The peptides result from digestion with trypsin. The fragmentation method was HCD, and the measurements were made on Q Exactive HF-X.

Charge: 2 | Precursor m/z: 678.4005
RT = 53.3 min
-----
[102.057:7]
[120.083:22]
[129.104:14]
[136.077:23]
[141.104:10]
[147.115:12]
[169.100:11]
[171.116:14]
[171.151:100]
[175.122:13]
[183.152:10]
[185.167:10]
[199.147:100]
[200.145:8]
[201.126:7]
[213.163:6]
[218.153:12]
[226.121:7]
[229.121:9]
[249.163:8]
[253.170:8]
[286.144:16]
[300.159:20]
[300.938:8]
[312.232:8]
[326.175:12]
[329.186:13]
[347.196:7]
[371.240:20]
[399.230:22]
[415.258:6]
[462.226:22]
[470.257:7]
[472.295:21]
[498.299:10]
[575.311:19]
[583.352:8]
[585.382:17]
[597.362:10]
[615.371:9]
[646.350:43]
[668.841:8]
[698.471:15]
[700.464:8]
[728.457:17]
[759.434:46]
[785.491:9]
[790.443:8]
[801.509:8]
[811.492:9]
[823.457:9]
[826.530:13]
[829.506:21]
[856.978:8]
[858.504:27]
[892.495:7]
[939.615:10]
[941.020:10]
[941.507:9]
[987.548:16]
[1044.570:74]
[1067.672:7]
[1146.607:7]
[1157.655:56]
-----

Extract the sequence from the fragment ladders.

Taking the precursor at m/z 678.4005 with its charge of 2+, we get a neutral mass of 1354.786 Da.

y ions read from the C-terminal end; the starting point is water plus a proton (19.018):
y1 147.115: +128.097 = K
y2 218.153: +71.038 = A
y3 347.196: +129.043 = E
y4 462.226: +115.030 = D
y5 575.311: +113.085 = L/I
y6 646.350: +71.039 = A
y7 759.434: +113.084 = L/I
y8 858.504: +99.070 = V
y9 987.548: +129.044 = E
y10 1044.570: +57.022 = G
y11 1157.655: +113.085 = L/I
From the last y ion to the whole peptide (MH+): 198.14 = maybe V + V

b ions in order from the N-terminus, measured from a proton (1.007):
b2 199.147: +198.140 = maybe V + V
b3 312.232: +113.085 = L/I
b ion 498.299: +186.067 = a gap (could be W, or A + D, or E + G, in either order)
b ion 597.362: +99.063 = V

From these steps alone: [198.140]LGEVLALDEAK. Mass does not tell L from I, so L stands for either.

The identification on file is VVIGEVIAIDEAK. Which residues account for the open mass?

The gap of 198.140 is VV, calculated 198.137.
Total: 1354.771 Da calculated, 1354.786 Da from the precursor.

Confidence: confident
Peak identities: a2 at 171.15, b2 at 199.15, y10 at 1044.57, y11 at 1157.66, y7 at 759.43, y6 at 646.35, y8 at 858.50, y4 at 462.23, internal VIGE at 399.23, internal IGE at 300.16, y5 at 575.31, internal GEV at 286.14, y9 at 987.55, internal IG at 171.12, y1-18 at 129.10, y3-18 at 329.19, y1 at 147.12, y2 at 218.15, b6 at 597.36, b5 at 498.30, internal VI-28 at 185.17, internal EV at 229.12, b3 at 312.23, y3 at 347.20, y2-17 at 201.13, imm E at 102.06, internal VI at 213.16